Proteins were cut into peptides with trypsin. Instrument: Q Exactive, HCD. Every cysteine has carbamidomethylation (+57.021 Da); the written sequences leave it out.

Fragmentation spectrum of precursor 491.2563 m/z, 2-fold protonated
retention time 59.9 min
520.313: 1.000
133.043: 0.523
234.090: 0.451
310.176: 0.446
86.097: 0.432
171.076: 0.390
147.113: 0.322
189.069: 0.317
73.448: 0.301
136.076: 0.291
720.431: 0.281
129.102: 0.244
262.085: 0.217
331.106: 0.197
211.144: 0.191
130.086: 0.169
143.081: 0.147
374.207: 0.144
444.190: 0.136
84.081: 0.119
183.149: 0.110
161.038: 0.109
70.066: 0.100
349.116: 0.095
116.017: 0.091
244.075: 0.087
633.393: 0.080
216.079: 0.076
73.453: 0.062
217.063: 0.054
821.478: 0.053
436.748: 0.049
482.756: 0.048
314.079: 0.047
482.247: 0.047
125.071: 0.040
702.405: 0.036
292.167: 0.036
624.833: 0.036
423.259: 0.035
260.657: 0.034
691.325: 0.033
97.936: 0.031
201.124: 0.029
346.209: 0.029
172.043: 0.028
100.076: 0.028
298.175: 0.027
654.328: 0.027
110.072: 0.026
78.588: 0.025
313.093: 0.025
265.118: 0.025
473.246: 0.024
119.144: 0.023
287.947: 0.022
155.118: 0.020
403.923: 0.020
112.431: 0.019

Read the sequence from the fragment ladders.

The precursor, m/z 491.2563 with charge state 2+, has neutral mass 980.498 Da.

y fragments, read from the C-terminus, starting with one water and one proton (19.018):
y1 147.113: +128.095 = K
y2 310.176: +163.063 = Y
y3 423.259: +113.083 = L/I
y4 520.313: +97.054 = P
y5 633.393: +113.080 = L/I
y6 720.431: +87.038 = S
y7 821.478: +101.047 = T
From: last y ion; to: whole peptide (MH+); difference: 160.03 = C(+57.02)

Starting from a proton (1.007), the b series reads from the N-terminus:
b2 262.085: +261.078 = tentatively C(+57.02) + T, or M(+15.99) + N, order unknown
b3 349.116: +87.031 = S

The sequence assigned to this spectrum is CTSIPLYK, and its computed mass is 980.500 Da. The mass differences alone cannot distinguish L from I.

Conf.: very high, 99%
Fragment assignments: 520.31 [y4] | 133.04 [a1] | 234.09 [a2] | 310.18 [y2] | 86.10 [Imm-L/I] | 147.11 [y1] | 136.08 [Imm-Y] | 720.43 [y6] | 129.10 [y1-H2O] | 262.09 [b2] | 331.11 [b3-H2O] | 211.14 [internal-IP] | 130.09 [y1-NH3] | 374.21 [internal-PLY] | 444.19 [b4-H2O] | 84.08 [Imm-K-NH3] | 183.15 [internal-IP-CO] | 70.07 [Imm-P] | 349.12 [b3] | 244.08 [b2-H2O] | 633.39 [y5] | 821.48 [y7] | 482.25 [prec-H2O^2] | 292.17 [y2-H2O] | 423.26 [y3] | 260.66 [y4^2] | 201.12 [internal-SI] | 298.18 [internal-SIP] | 654.33 [b6-H2O]